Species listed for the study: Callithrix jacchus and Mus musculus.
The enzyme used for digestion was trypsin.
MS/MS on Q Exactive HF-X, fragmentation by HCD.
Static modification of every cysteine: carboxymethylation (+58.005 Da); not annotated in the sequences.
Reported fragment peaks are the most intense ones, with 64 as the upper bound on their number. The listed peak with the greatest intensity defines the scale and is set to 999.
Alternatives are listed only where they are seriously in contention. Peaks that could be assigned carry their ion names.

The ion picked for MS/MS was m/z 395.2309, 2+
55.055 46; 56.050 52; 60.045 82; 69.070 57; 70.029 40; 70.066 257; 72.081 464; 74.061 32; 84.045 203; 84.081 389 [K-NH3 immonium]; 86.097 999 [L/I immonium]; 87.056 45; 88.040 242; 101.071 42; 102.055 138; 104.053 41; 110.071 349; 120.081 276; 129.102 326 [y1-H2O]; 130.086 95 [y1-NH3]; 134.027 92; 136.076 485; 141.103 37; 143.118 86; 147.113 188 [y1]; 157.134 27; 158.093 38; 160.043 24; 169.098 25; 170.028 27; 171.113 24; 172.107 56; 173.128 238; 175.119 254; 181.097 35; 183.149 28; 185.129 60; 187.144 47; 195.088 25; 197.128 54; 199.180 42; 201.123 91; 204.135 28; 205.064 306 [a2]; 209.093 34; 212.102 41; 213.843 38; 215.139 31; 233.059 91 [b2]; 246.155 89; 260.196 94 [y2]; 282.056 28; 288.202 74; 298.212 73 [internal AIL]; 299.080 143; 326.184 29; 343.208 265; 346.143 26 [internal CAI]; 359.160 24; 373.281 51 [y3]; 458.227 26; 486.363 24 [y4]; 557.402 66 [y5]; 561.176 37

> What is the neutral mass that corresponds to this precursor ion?
M = (m/z − 1.00728) × 2 = 788.447 Da.

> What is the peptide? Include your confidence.
ACAILIK
Posterior probability: 98%
Not ruled out: n/a

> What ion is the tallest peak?
The signal at m/z 86.097 corresponds to L/I immonium, namely the immonium ion of leucine or isoleucine.

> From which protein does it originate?
Lethal(2) giant larvae protein homolog 1 (LLGL1, U3EU59, Callithrix jacchus), residues 1056 to 1062.